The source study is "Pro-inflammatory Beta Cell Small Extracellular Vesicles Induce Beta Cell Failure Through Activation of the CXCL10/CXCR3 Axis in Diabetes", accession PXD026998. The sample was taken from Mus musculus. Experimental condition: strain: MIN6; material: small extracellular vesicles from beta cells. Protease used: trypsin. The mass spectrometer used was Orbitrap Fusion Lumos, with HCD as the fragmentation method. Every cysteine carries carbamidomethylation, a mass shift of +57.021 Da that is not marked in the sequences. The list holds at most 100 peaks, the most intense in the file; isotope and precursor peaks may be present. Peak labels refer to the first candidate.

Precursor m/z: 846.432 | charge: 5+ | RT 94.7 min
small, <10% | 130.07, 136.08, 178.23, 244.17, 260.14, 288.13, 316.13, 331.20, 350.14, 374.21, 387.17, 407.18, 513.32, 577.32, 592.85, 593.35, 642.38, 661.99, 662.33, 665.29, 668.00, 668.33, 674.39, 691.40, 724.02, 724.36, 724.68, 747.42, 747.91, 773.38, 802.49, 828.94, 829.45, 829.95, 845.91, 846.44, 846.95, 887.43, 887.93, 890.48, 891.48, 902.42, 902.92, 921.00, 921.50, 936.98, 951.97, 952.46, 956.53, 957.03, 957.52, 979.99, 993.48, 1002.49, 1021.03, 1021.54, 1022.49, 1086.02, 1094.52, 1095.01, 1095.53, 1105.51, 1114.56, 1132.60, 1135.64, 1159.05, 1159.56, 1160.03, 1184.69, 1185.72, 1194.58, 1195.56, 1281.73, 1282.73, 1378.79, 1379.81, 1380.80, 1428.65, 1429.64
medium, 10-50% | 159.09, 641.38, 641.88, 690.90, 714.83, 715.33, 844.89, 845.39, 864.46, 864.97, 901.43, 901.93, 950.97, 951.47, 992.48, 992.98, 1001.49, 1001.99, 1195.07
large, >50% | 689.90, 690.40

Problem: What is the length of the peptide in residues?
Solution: Length: 37 residues.

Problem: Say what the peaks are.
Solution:
* 689.90 = y(12)²⁺
* 690.40 = y(12)²⁺ M+1
* 901.43 = b(16)²⁺
* 690.90 = y(12)²⁺ M+2
* 951.47 = b(17)²⁺ M+1
* 992.98 = b(18)-H2O²⁺ M+1
* 992.48 = b(18)-H2O²⁺
* 901.93 = b(16)²⁺ M+1
* 950.97 = b(17)²⁺
* 159.09 = immonium W
* 1001.99 = b(18)²⁺ M+1
* 1001.49 = b(18)²⁺
* 641.38 = y(11)²⁺
* 864.97 = y(15)²⁺ M+1
* 864.46 = y(15)²⁺
* 641.88 = y(11)²⁺ M+1
* 714.83 = b(13)²⁺
* 715.33 = b(13)²⁺ M+1
* 951.97 = b(17)²⁺ M+2
* 828.94 = y(14)²⁺
* 1184.69 = y(10)
* 993.48 = b(18)-H2O²⁺ M+2
* 829.45 = y(14)²⁺ M+1
* 1428.65 = b(13)
* 1002.49 = b(18)²⁺ M+2
* 1378.79 = y(12)
* 592.85 = y(10)²⁺
* 956.53 = y(17)²⁺
* 957.03 = y(17)²⁺ M+1
* 1194.58 = b(21)²⁺
* 921.50 = y(16)²⁺ M+1
* 1281.73 = y(11)
* 668.00 = b(18)³⁺
* 1159.56 = b(20)²⁺ M+1
* 1429.64 = b(13) M+1
* 316.13 = int WE
* 921.00 = y(16)²⁺
* 244.17 = y(2)
* 1094.52 = b(19)²⁺
* 593.35 = y(10)²⁺ M+1
* 674.39 = y(6)
* 374.21 = int PYI
* 1021.03 = y(18)²⁺
* 288.13 = int TW
* 1021.54 = y(18)²⁺ M+1
* 691.40 = y(12)²⁺ M+3
* 387.17 = int WEA
* 136.08 = immonium Y
* 747.42 = y(13)²⁺
* 1282.73 = y(11) M+1
* 407.18 = b(3)
* 642.38 = y(11)²⁺ M+2
* 829.95 = y(14)²⁺ M+2
* 668.33 = b(18)³⁺ M+1
* 952.46 = b(17)²⁺ M+3
* 331.20 = y(3)
* 260.14 = int TW-CO
* 1159.05 = b(20)²⁺
* 350.14 = int AYD
* 665.29 = b(12)²⁺
* 802.49 = y(7)
* 577.32 = int PPPWV

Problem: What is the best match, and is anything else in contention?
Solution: VFCPGPHGHPDQVPYIVTWEALAYDPPPWVKPFVSPK, probability 0.99

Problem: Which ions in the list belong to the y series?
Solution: y2, y3, y6, y7, y10, y11, y12, y13, y14, y15, y16, y17 and y18.